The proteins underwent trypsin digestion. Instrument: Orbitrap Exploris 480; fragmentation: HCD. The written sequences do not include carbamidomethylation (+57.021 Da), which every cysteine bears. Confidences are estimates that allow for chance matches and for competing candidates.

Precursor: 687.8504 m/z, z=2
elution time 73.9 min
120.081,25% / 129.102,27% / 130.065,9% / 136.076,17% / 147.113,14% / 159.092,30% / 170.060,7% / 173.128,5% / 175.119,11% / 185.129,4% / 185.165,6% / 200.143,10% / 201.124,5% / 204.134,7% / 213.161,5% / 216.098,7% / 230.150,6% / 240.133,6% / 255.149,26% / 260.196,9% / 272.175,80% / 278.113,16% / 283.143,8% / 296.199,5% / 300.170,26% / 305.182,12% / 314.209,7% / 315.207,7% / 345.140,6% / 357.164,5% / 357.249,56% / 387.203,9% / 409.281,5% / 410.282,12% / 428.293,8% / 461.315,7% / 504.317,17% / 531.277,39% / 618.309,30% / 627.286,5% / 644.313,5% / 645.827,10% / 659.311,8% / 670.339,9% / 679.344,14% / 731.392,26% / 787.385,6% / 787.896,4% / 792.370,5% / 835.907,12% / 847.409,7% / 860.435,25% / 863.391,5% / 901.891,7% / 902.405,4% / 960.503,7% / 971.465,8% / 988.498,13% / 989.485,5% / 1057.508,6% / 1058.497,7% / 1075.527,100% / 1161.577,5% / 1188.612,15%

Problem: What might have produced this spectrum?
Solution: WLSQELSPETGK 99%

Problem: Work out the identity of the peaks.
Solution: y10+ = 1075.527, a2+ = 272.175, y5+ = 531.277, y6+ = 618.309, immonium W = 159.092, y1-H2O+ = 129.102, y7+ = 731.392, b2+ = 300.170, y8+ = 860.435, y11+ = 1188.612, y1+ = 147.113, y9+ = 988.498, y3+ = 305.182, b3+ = 387.203, y9-NH3+ = 971.465, y2+ = 204.134, y10-NH3+ = 1058.497, internal-SQ = 216.098, y10-H2O+ = 1057.508, internal-SQE = 345.140, internal-LS-CO = 173.128, internal-LS = 201.124

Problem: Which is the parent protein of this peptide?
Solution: dTDP-4-dehydrorhamnose 3,5-epimerase (rmlC, Q1MIT9, Rhizobium johnstonii), residues 98 to 109; number of other genes with the same peptide: 2.

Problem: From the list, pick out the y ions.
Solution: y1, y2, y3, y5, y6, y7, y8, y9, y10 and y11.

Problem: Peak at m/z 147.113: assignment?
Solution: m/z 147.113 is assigned as y1+, that is, the last residue (K), charge 1+.

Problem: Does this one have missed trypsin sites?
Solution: No site was missed.